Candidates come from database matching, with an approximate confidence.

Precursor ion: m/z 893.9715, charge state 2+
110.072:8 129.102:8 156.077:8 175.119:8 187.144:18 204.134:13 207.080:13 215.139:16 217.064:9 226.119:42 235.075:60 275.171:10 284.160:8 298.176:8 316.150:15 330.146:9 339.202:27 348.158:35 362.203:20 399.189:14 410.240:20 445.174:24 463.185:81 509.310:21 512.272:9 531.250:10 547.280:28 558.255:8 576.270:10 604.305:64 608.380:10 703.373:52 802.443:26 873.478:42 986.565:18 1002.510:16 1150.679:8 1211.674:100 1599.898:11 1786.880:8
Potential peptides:
- M(+15.99)SLDLPQIAVVGGQSAGK (prob. 0.99)
Modified residues: oxidation on M1
Matched intensity: 87%
Termini: one end was not made by the enzyme
Order not shown by the fragments: M1-S2, P6-Q7, G13-Q14, G17-K18
Marked peaks: y2 204.134, y3 275.171, y4 362.203, y6 547.280, y7 604.305, y8 703.373, y9 802.443, y10 873.478, y11 986.565, y13 1211.674, b2 235.075, b3 348.158, b4 463.185, b5 576.270, y1-18 129.102, b2-18 217.064, b3-64 284.160, b3-18 330.146, b4-64 399.189, b4-18 445.174, b5-64 512.272, b5-18 558.255, a2 207.080, int(PQ) 226.119, int(SLD) 316.150, int(LPQ) 339.202, int(PQIA) 410.240, int(PQIAV) 509.310, int(PQIAVV) 608.380

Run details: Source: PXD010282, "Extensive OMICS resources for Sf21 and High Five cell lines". The study covers Spodoptera frugiperda and Trichoplusia ni. Experimental condition: strain: Sf21; material: cells; extract: tryptic peptides, high pH reversed-phase prefractionated; method: MaxQuant Andromeda peak list, HCD FTMS. enzyme=trypsin. These are deconvoluted peaks, so an ion of higher charge, the precursor included, can appear at its 1+ m/z.